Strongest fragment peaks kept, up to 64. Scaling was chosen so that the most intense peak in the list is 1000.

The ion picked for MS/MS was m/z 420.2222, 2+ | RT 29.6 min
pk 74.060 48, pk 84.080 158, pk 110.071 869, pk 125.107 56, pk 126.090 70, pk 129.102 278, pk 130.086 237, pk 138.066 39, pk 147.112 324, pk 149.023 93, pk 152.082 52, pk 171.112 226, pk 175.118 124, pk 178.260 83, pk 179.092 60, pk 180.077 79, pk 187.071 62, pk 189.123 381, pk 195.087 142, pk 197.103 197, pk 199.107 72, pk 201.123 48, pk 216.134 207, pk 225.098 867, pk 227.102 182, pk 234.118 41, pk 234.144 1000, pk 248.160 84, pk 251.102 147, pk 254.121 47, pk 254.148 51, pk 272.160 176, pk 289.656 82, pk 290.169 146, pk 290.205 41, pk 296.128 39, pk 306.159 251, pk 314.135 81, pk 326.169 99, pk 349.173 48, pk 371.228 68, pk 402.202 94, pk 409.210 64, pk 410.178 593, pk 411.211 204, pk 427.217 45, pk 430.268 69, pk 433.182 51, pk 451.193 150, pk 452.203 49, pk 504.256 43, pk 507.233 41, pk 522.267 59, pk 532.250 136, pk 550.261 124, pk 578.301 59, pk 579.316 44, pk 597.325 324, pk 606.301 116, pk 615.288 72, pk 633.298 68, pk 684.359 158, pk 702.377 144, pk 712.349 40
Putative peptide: HGTNPVSK, probability 99%
PTMs: none | Calculated monoisotopic mass: 838.4297 Da | Share of listed intensity explained: 46% | Bond coverage: 6 of 7 | Observed mass: 838.430 Da | Stretches of unproven order: T3-N4
Marked peaks:
y1 147.112
y2 234.144
y4 430.268
y7 702.377
b2 195.087
b4 410.178
b5 507.233
b5²⁺ 254.121
b6 606.301
y1-H2O 129.102
y1-NH3 130.086
y2-H2O 216.134
y7-H2O 684.359
a6 578.301
precursor-H2O²⁺ 411.211
imm(T) 74.060
imm(K-NH3) 84.080
imm(H) 110.071

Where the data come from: Experimental condition: organism: Saccharomyces cerevisiae. Digestion of the proteins employed trypsin. Fragmentation technique: HCD.